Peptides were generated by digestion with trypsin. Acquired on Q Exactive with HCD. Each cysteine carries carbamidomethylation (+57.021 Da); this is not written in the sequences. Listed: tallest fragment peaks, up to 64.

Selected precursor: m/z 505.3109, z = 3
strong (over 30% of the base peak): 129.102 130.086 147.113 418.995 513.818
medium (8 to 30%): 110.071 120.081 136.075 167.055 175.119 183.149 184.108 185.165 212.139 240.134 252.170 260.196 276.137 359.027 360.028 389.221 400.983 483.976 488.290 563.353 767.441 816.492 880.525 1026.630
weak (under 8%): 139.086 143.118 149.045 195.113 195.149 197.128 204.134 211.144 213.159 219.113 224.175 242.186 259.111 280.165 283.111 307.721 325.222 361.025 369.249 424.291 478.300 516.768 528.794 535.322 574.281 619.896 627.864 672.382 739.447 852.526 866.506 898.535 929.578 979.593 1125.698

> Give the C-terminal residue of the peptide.
Lysine (K).

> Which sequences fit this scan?
M(+15.99)KLVPLSDRVVLK
Chance of being right: 99%

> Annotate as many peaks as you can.
147.113 [y1], 260.196 [y2], 307.721 [y5++], 816.492 [y7], 929.578 [y8], 1026.630 [y9], 513.818 [y9++], 1125.698 [y10], 563.353 [y10++], 619.896 [y11++], 276.137 [b2], 389.221 [b3], 195.113 [b3++], 488.290 [b4], 528.794 [b9++], 627.864 [b11++], 129.102 [y1-H2O], 130.086 [y1-NH3], 242.186 [y2-H2O], 212.139 [b2-CH4SO], 259.111 [b2-NH3], 325.222 [b3-CH4SO], 424.291 [b4-CH4SO], 767.441 [b7-H2O], 483.976 [p-CH4SO+++]